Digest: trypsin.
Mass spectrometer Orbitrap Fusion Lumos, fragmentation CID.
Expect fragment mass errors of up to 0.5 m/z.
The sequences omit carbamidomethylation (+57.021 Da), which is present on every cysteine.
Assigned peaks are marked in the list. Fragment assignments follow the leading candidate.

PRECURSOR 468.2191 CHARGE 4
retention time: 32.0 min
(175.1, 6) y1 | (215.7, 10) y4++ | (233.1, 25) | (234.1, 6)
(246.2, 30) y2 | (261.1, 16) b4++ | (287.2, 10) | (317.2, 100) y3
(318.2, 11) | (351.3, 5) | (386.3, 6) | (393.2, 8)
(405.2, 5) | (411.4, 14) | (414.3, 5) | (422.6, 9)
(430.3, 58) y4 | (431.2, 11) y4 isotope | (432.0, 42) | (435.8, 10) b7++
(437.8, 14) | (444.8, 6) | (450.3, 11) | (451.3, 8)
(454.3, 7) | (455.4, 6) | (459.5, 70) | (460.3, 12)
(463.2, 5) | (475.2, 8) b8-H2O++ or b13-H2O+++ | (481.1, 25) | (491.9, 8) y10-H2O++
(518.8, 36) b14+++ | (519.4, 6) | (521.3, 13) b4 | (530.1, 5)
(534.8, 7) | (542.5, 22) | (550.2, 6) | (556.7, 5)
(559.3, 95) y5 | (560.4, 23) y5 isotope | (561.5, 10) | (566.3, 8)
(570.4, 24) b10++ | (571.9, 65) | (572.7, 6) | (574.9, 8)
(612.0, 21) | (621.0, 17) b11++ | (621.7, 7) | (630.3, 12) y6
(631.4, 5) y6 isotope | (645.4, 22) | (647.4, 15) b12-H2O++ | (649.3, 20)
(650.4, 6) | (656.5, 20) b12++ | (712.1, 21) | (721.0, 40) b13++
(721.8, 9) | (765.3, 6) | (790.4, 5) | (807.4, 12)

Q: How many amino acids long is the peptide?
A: Peptide length = 17 residues.

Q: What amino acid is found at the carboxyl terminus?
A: Arginine, symbol R.

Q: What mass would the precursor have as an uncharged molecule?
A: It comes to 1868.847 Da, via (m/z − 1.00728) × 4.

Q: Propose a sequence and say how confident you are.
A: MHHDFSDPTATAELAAR
Assignment confidence: 99%
Alternative assignments: n/a

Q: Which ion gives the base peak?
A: The ion observed at m/z 317.2 is y3. It represents the last 3 residues (AAR), charge 1+.

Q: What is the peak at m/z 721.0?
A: At m/z 721.0: b13++, corresponding to the first 13 residues (MHHDFSDPTATAE), charge 2+.

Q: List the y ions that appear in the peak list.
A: y1, y2, y3, y4, y5 and y6.

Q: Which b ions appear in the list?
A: b4, b7, b10, b11, b12, b13 and b14.